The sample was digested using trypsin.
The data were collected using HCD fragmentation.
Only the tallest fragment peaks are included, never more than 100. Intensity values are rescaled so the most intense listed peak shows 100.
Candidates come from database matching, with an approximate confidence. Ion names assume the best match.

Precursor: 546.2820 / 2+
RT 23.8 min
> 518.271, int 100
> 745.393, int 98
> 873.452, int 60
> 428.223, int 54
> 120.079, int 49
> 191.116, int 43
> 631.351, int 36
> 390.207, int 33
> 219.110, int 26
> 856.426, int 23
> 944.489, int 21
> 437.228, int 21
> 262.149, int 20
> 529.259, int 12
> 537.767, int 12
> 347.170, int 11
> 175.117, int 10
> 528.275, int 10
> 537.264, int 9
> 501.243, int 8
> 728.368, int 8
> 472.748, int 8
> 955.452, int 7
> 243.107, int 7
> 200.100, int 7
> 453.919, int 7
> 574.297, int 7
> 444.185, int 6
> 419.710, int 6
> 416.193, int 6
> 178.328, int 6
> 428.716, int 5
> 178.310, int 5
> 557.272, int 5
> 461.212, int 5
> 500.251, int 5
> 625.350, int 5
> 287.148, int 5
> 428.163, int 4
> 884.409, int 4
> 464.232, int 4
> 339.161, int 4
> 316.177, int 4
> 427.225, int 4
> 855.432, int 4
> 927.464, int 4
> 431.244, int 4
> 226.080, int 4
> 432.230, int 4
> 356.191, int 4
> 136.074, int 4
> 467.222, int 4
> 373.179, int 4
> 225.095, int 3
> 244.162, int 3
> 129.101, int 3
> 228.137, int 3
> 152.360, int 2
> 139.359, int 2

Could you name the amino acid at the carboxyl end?
Arginine [R].

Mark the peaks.
175.117 = y1 +R; 262.149 = y2 +S; 390.207 = y3 +Q; 518.271 = y4 +Q; 631.351 = y5 +L; 316.177 = y5(2+); 745.393 = y6 +N; 873.452 = y7 +Q; 437.228 = y7(2+); 944.489 = y8 +A; 472.748 = y8(2+); 219.110 = b2 +FA; 347.170 = b3 +Q; 461.212 = b4 +N; 574.297 = b5 +L; 373.179 = y3-NH3; 500.251 = y4-H2O; 501.243 = y4-NH3; 728.368 = y6-NH3; 855.432 = y7-H2O; 856.426 = y7-NH3; 428.223 = y7-H2O(2+); 428.716 = y7-NH3(2+); 927.464 = y8-NH3; 464.232 = y8-NH3(2+); 444.185 = b4-NH3; 557.272 = b5-NH3; 191.116 = a2; 537.767 = precursor-NH3(2+); 200.100 = internal AQ; 243.107 = internal QN; 356.191 = internal QNL; 427.225 = internal AQNL; 120.079 = immonium F

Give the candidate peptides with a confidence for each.
* FAQNLQQSR, probability 0.99

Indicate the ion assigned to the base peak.
That's y4 at m/z 518.271, in other words the last 4 residues (QQSR), charge 1+.

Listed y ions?
y1, y2, y3, y4, y5, y6, y7 and y8.

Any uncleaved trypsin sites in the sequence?
Missed sites: 0.